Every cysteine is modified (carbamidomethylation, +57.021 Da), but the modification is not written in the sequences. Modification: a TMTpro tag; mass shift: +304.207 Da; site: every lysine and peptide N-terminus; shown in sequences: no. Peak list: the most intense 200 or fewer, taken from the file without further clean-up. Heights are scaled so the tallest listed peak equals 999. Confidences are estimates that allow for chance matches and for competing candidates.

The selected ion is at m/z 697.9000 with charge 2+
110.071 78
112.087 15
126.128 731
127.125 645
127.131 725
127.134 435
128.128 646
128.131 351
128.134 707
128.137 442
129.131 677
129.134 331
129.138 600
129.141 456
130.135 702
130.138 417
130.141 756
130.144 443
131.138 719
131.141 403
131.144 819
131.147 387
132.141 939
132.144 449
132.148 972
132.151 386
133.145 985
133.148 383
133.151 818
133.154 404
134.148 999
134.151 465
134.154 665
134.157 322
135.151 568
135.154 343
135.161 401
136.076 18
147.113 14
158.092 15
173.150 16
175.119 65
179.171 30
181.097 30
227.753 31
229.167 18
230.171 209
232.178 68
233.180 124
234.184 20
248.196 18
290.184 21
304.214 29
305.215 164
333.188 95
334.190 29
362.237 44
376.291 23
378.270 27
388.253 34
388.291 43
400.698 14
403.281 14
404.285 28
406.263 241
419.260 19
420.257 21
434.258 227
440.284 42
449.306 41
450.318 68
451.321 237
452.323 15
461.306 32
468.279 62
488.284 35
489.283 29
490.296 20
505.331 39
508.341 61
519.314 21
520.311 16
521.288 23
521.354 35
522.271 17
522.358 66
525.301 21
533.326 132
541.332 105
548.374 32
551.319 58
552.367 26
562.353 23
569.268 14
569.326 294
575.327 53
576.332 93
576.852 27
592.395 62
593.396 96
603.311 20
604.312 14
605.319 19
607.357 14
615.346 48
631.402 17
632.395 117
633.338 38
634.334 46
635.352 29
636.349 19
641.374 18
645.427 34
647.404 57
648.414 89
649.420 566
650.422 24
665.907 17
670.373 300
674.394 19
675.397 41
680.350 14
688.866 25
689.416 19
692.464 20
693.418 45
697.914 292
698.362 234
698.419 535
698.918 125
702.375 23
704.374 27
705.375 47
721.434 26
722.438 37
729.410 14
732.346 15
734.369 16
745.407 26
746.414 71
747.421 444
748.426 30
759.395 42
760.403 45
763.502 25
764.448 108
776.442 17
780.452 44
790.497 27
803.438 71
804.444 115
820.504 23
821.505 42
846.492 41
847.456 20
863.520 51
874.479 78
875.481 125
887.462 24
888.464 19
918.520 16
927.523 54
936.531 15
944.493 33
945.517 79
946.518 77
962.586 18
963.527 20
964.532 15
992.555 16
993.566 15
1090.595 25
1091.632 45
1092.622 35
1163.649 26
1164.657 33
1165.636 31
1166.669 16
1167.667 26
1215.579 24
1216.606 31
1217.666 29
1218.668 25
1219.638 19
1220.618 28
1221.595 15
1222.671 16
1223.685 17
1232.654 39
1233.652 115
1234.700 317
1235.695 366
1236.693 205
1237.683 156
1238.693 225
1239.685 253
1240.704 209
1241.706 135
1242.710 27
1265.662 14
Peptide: YFSGQGK
Reliability: 90%
Molecular formula: C52[13C]14H101N11[15N]4O17
Calculated monoisotopic mass: 1393.7851 Da
Error: +0.3 ppm
Intensity explained: 68%
Protein: M-phase inducer phosphatase 3 (CDC25C, P30307)
Residues: 245-251
Precursor neutral mass: 1393.785 Da
Order not shown by the fragments: none
Ion assignments:
* 451.321 = y1
* 508.341 = y2
* 693.418 = y4
* 780.452 = y5
* 927.523 = y6
* 468.279 = b1
* 615.346 = b2
* 702.375 = b3
* 759.395 = b4
* 887.462 = b5
* 944.493 = b6
* 440.284 = a1
* 674.394 = a3
* 136.076 = imm. Y
* 305.215 = cleaved tag
* 126.128 = reporter
* 127.125 = reporter
* 127.131 = reporter
* 127.134 = reporter
* 128.128 = reporter
* 128.131 = reporter
* 128.134 = reporter
* 128.137 = reporter
* 129.131 = reporter
* 129.134 = reporter
* 129.138 = reporter
* 129.141 = reporter
* 130.135 = reporter
* 130.138 = reporter
* 130.141 = reporter
* 130.144 = reporter
* 131.138 = reporter
* 131.141 = reporter
* 131.144 = reporter
* 131.147 = reporter
* 132.141 = reporter
* 132.144 = reporter
* 132.148 = reporter
* 132.151 = reporter
* 133.145 = reporter
* 133.148 = reporter
* 133.151 = reporter
* 133.154 = reporter
* 134.148 = reporter
* 134.151 = reporter
* 134.154 = reporter
* 134.157 = reporter
* 135.151 = reporter
* 135.154 = reporter
* 135.161 = reporter
* 452.323 = y1 isotope
* 888.464 = b5 isotope

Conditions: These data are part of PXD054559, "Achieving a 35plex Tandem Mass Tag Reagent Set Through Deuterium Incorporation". Material from Homo sapiens was analysed. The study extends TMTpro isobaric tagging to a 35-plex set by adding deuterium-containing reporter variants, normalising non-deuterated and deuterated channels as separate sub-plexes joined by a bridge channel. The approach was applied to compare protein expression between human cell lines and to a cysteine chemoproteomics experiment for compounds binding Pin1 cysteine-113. For digestion, trypsin was used. Fragmentation technique: HCD.